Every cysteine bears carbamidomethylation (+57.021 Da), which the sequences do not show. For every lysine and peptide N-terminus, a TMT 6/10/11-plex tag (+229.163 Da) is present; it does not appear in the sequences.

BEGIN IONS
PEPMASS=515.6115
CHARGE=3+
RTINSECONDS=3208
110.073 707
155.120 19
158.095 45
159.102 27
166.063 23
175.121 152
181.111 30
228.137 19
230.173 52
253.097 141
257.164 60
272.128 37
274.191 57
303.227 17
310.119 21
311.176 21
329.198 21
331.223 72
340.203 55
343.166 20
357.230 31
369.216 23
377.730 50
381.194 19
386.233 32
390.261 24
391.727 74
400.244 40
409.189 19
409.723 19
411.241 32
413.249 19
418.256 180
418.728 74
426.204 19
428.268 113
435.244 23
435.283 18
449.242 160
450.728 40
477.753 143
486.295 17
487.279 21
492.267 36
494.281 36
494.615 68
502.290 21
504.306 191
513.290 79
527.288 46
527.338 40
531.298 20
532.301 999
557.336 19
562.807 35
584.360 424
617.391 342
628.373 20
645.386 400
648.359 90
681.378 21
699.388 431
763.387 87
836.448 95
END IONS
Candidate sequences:
* TSNIHDGVAM(ox)VR | 0.99
Theoretical neutral mass: 1543.7980 Da
Error: +9.5 ppm
Backbone bonds with an ion: 11 of 11
Organism: Desulfitobacterium hafniense
Peaks accounted for:
* 110.073 = imm H
* 158.095 = y1-NH3
* 175.121 = y1
* 228.137 = NI internal
* 230.173 = tag ion
* 253.097 = HD internal
* 257.164 = y2-NH3
* 272.128 = DGV internal
* 274.191 = y2
* 303.227 = a1
* 310.119 = HDG internal
* 331.223 = b1
* 343.166 = DGVA internal
* 357.230 = y3-CH4SO
* 390.261 = a2
* 391.727 = b5++
* 400.244 = b2-H2O
* 409.189 = HDGV internal
* 418.256 = b2
* 418.728 = y8-CH4SO++
* 428.268 = y4-CH4SO
* 449.242 = b6++
* 450.728 = y8++
* 477.753 = b7++
* 492.267 = y4
* 494.281 = parent-CH4SO+++
* 504.306 = a3
* 527.288 = b8++
* 527.338 = y5-CH4SO
* 532.301 = b3
* 562.807 = b9++
* 584.360 = y6-CH4SO
* 617.391 = a4
* 645.386 = b4
* 648.359 = y6
* 699.388 = y7-CH4SO
* 763.387 = y7
* 836.448 = y8-CH4SO

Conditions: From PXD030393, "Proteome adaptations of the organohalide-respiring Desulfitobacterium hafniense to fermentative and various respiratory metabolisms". The sample was sourced from Desulfitobacterium hafniense DCB-2. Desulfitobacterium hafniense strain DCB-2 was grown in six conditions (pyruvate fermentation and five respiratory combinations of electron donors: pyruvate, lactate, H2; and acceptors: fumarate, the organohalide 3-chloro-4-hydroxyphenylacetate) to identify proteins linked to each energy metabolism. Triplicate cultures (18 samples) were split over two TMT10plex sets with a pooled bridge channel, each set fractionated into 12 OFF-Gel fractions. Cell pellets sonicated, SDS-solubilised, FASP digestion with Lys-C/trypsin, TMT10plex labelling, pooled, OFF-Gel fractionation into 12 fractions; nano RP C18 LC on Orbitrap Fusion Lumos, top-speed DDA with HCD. Proteolysis: trypsin. Mass spectrometer Orbitrap Fusion Lumos, fragmentation HCD.